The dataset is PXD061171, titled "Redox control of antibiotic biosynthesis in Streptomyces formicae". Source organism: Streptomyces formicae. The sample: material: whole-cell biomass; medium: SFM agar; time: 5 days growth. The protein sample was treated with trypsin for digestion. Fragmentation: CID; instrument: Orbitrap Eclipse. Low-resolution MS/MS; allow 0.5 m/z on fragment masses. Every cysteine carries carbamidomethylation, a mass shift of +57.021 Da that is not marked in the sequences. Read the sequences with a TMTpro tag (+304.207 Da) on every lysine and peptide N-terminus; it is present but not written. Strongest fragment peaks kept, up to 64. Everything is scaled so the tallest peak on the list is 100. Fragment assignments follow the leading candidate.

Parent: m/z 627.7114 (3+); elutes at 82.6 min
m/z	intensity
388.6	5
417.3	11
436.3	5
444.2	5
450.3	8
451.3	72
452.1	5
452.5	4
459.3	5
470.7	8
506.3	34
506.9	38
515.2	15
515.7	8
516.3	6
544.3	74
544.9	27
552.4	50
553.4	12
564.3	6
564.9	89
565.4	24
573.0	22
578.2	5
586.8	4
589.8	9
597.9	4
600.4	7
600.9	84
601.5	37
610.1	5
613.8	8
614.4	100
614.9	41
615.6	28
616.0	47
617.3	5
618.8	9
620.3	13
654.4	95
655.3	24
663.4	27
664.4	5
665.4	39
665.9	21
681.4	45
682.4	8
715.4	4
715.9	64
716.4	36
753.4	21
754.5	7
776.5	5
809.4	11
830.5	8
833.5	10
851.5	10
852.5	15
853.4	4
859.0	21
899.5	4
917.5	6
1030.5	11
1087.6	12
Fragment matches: 451.3: y1 +K, 552.4: y2 +T, 681.4: y3 +E, 851.5: y5 +GI, 620.3: b3 +DVT, 830.5: b5 +PL, 917.5: b6 +S, 459.3: b6^2, 1030.5: b7 +L, 515.7: b7^2, 1087.6: b8 +G, 544.3: b8^2, 600.9: b9^2 +I, 665.4: b10^2 +E, 715.9: b11^2 +T, 663.4: y3-18, 776.5: y4-18, 833.5: y5-18, 899.5: b6-18, 450.3: b6-18^2, 506.9: b7-18^2, 553.4: y2 isotope, 682.4: y3 isotope
Interpretation: DVTPLSLGIETK
How sure: 0.99
Modified residues: only the fixed ones
Molecular formula: C72[13C]14H147N15[15N]4O26
Mass error: +0.4 ppm
Explained intensity: 42%
Organism: Streptomyces formicae
Neutral mass: 1880.112 Da
Cleavage: one end was not made by the enzyme
Stretches of unproven order: D1-T3, P4-L5